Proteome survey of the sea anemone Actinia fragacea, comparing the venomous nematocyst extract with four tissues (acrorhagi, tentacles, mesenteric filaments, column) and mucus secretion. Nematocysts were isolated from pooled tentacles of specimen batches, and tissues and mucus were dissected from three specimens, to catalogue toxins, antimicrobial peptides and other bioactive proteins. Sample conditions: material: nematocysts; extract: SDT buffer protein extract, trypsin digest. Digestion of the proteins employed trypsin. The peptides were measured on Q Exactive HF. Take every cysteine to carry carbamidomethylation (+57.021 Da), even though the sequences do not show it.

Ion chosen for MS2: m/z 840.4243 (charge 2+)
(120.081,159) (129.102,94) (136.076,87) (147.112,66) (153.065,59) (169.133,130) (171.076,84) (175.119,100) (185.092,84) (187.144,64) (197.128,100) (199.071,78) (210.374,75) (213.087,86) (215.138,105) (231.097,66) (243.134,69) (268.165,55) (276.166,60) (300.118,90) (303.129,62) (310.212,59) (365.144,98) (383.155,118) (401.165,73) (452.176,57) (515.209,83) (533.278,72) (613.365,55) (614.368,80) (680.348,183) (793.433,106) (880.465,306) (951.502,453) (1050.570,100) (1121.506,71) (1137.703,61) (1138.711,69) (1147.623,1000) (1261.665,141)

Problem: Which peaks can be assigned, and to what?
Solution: 175.119 (y1 +R); 276.166 (y2 +T); 533.278 (y4 +AW); 680.348 (y5 +F); 793.433 (y6 +I); 880.465 (y7 +S); 951.502 (y8 +A); 1050.570 (y9 +V); 1147.623 (y10 +P); 1261.665 (y11 +N); 231.097 (b2 +ET); 213.087 (b2-H2O); 300.118 (b3-H2O); 401.165 (b4-H2O); 515.209 (b5-H2O); 169.133 (internal-PV-CO); 197.128 (internal-PV); 268.165 (internal-PVA); 303.129 (internal-STN); 120.081 (Imm-F)

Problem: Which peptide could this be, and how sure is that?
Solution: ETSTNPVASIFAWTR
Estimated confidence: 0.99
Competing matches: none found